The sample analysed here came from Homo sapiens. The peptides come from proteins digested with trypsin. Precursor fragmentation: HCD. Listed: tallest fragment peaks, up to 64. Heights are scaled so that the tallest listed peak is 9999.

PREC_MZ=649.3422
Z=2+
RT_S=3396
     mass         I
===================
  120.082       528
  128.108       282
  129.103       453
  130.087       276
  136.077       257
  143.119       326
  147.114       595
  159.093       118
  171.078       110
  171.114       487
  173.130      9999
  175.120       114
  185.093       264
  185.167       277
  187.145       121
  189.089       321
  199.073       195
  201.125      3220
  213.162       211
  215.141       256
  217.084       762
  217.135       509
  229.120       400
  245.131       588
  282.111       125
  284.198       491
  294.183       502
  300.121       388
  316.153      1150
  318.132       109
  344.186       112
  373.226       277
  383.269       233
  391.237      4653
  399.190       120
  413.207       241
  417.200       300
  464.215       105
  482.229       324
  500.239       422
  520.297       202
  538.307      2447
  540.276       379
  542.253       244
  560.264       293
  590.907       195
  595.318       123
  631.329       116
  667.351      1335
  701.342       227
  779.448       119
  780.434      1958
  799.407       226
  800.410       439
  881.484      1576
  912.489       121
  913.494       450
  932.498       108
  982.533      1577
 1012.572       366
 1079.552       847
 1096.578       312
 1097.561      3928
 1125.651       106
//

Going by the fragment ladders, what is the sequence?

The 2+ precursor ion, m/z 649.3422, has neutral mass 1296.670 Da.

Start at 19.018 (water plus a proton) and follow the y series from the C-terminus:
y1 147.114: +128.096 = K
y2 294.183: +147.069 = F
y3 391.237: +97.054 = P
y4 538.307: +147.070 = F
y5 667.351: +129.044 = a mass that would fit E
y6 780.434: +113.083 = L/I
y7 881.484: +101.050 = T
y8 982.533: +101.049 = T
y9 1097.561: +115.028 = D
Last y ion to MH+: 200.12 = a mass that would fit L/I + S, or T + V

Start at 1.007 (a proton) and follow the b series from the N-terminus:
b2 201.125: +200.118 = a mass that would fit L/I + S, or T + V
b3 316.153: +115.028 = D
b4 417.200: +101.047 = T
b6 631.329: +214.129 = a mass that would fit L/I + T

From these steps alone: (200.118 Da)DTTL(129.044 Da)FPFK. L stands for leucine or isoleucine, which have the same mass.

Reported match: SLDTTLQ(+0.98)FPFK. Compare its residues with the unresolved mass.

- SL: calculated 200.116, observed 200.118
- Q(+0.98): calculated 129.043, observed 129.044
Peptide mass: 1296.660 Da (calculated).

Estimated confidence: near certain, 99%
Peak identities: 120.082 (imm. F), 129.103 (y1-H2O), 130.087 (y1-NH3), 147.114 (y1), 173.130 (a2), 187.145 (int. TL-CO), 189.089 (int. DT-CO), 199.073 (int. DT-H2O), 201.125 (b2), 215.141 (int. TL), 217.084 (int. DT), 217.135 (int. FP-CO), 229.120 (int. LD), 245.131 (int. FP), 294.183 (y2), 300.121 (int. DTT-H2O), 316.153 (b3), 318.132 (int. DTT), 344.186 (int. TLQ(+0.98)), 373.226 (y3-H2O), 391.237 (y3), 399.190 (b4-H2O), 417.200 (b4), 500.239 (b5-H2O), 520.297 (y4-H2O), 538.307 (y4), 540.276 (y9-H2O^2), 631.329 (b6), 667.351 (y5), 780.434 (y6), 881.484 (y7), 982.533 (y8), 1079.552 (y9-H2O), 1097.561 (y9)